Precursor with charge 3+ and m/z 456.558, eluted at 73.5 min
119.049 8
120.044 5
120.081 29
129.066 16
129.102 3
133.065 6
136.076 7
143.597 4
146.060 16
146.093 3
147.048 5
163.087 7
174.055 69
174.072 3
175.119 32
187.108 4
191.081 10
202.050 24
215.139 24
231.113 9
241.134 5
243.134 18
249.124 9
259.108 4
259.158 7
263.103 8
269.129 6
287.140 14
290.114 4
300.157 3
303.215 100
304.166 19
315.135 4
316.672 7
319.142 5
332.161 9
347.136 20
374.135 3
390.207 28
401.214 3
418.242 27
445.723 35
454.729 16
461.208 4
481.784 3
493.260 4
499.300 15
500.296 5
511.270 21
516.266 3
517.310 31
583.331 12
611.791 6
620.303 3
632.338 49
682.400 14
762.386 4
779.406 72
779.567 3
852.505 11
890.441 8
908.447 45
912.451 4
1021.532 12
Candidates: {"GAW(diox)LEFDVDKR": "90%"}
Modified residues: dioxidation on W3; Chemical formula: C61H90N16O20; Calculated monoisotopic mass: 1366.6517 Da; Matched intensity: 70%; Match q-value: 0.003; Protein match: DNA-directed RNA polymerase subunit beta (rpoB, P9WGY9); Position in protein: 209-219; Protein's organism: Mycobacterium tuberculosis; Neutral mass: 1366.652 Da; Residues the ladder does not order: G1-A2
Peak identities: 120.081 = immonium F | 129.066 = b_2 | 143.597 = y_2-NH3++ | 175.119 = y_1 | 215.139 = int LE-CO | 243.134 = int LE | 259.158 = y_4++ | 263.103 = int FD | 290.114 = int AW(diox) | 303.215 = y_2 | 304.166 = int W(diox)L-CO | 316.672 = y_5++ | 319.142 = a_3 | 332.161 = int W(diox)L | 347.136 = b_3 | 390.207 = y_6++ | 401.214 = y_3-NH3 | 418.242 = y_3 | 445.723 = y_7-H2O++ | 454.729 = y_7++ | 499.300 = y_4-H2O | 511.270 = y_8++ | 517.310 = y_4 | 611.791 = y_9-NH3++ | 620.303 = y_9++ | 632.338 = y_5 | 762.386 = y_6-NH3 | 779.406 = y_6 | 890.441 = y_7-H2O | 908.447 = y_7 | 1021.532 = y_8

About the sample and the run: Sampled organism(s): Mycobacterium tuberculosis H37Rv. Peptides were generated by digestion with trypsin. For these measurements the instrument was Orbitrap Eclipse.